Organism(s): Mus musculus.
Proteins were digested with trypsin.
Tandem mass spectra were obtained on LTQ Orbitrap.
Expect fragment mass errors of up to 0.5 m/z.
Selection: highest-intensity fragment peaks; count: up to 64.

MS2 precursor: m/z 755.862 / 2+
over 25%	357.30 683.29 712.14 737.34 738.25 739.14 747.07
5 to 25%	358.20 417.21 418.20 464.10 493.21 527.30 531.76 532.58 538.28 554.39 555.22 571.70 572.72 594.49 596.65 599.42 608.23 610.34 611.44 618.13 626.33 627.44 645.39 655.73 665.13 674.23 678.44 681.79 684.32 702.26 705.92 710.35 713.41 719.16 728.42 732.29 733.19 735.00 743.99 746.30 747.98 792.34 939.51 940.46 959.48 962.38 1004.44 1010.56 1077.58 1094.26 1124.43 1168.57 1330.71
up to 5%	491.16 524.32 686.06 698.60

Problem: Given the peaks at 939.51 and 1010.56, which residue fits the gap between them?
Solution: The spacing comes out at 71.05. That corresponds to alanine (A), residue mass 71.04.

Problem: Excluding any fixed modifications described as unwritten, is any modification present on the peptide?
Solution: Yep: carbamidomethylation on C1 and a heavy SILAC label on R12.

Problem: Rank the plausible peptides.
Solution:
  C[+57.0215]PENAFFLDHVR[+6.0201] (confidence 99%)

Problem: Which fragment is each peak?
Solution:
747.07	precursor-H2O^2
939.51	y7
417.21	y3
719.16	b6
792.34	y6
702.26	b6-NH3
645.39	y5
1124.43	y9
962.38	b8-NH3
1010.56	y8
1330.71	b11
1094.26	b9
418.20	y3+i
940.46	y7+i

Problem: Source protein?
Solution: Unconventional myosin-Ic (Myo1c, Q9WTI7), residues 802 to 813.

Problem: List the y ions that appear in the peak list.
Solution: y3, y5, y6, y7, y8 and y9.

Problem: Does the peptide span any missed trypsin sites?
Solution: None.

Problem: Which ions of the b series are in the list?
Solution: b6, b9 and b11.